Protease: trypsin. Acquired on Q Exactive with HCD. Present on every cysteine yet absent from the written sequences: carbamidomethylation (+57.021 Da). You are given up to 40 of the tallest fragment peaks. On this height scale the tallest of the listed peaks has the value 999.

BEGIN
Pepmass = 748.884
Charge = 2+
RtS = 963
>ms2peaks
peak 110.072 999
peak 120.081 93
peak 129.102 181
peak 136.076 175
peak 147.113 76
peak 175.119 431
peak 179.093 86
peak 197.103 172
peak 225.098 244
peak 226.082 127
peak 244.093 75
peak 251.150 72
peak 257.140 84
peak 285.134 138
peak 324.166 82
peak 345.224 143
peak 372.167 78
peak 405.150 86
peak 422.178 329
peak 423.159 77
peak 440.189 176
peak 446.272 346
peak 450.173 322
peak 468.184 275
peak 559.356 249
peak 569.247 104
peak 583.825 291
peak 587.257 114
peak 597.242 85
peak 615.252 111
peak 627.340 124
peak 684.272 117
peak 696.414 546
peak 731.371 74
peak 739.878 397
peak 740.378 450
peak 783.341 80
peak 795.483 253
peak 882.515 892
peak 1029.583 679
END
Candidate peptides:
- ENSHFSVHITGLR [confident, 99%]
Chemical formula: C65H101N21O20
Bonds covered: 10 of 12
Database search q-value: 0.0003
Neutral mass: 1495.753 Da
Order not fixed by the main ion series: E1-N2, G11-L12
Peak annotations: 110.072 (imm. H), 120.081 (imm. F), 175.119 (y1), 197.103 (int(SH-CO)), 225.098 (int(SH)), 226.082 (b2-H2O), 244.093 (b2), 251.150 (int(HI)), 257.140 (int(HF-CO)), 285.134 (int(HF)), 324.166 (int(SVH)), 345.224 (y3), 372.167 (int(SHF)), 440.189 (a4), 446.272 (y4), 450.173 (b4-H2O), 468.184 (b4), 559.356 (y5), 583.825 (y10++), 587.257 (a5), 597.242 (b5-H2O), 615.252 (b5), 627.340 (y11++), 684.272 (b6-H2O), 696.414 (y6), 739.878 (parent-H2O++), 740.378 (parent-H2O++ isotope), 783.341 (b7-H2O), 795.483 (y7), 882.515 (y8), 1029.583 (y9)